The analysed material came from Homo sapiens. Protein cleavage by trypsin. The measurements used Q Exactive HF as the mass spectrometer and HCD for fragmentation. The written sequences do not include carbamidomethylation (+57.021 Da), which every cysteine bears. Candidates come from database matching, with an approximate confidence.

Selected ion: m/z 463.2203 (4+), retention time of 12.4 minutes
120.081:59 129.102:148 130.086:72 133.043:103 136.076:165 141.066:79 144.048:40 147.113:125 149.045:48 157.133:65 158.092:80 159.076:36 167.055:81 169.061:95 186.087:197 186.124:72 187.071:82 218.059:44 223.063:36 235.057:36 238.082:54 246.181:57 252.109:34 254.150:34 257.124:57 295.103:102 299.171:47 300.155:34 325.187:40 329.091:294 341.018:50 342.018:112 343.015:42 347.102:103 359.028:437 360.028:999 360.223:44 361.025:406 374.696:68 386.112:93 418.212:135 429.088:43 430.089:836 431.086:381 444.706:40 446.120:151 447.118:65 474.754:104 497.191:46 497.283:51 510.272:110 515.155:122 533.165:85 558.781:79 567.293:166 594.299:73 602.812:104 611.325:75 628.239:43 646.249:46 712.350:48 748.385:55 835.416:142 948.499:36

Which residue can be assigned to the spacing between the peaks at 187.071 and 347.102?
A residue mass of 160.031, that of cysteine (C) with carbamidomethylation, matches the observed gap of 160.031.

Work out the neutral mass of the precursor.
It comes to 1848.852 Da, via (m/z − 1.00728) × 4.

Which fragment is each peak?
147.113 [y1] | 246.181 [y2] | 360.223 [y3] | 497.283 [y4] | 611.325 [y5] | 748.385 [y6] | 374.696 [y6(2+)] | 835.416 [y7] | 418.212 [y7(2+)] | 948.499 [y8] | 474.754 [y8(2+)] | 510.272 [y9(2+)] | 567.293 [y10(2+)] | 602.812 [y11(2+)] | 187.071 [b2] | 347.102 [b3] | 533.165 [b5] | 646.249 [b6] | 129.102 [y1-18] | 130.086 [y1-17] | 594.299 [y5-17] | 558.781 [y10-17(2+)] | 169.061 [b2-18] | 329.091 [b3-18] | 386.112 [b4-18] | 515.155 [b5-18] | 628.239 [b6-18] | 159.076 [a2] | 257.124 [internal ANA] | 299.171 [internal LAN] | 300.155 [internal GEL] | 133.043 [immonium C(cam)]

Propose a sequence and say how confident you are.
EGCGELANALSHNHNVK
How sure: secure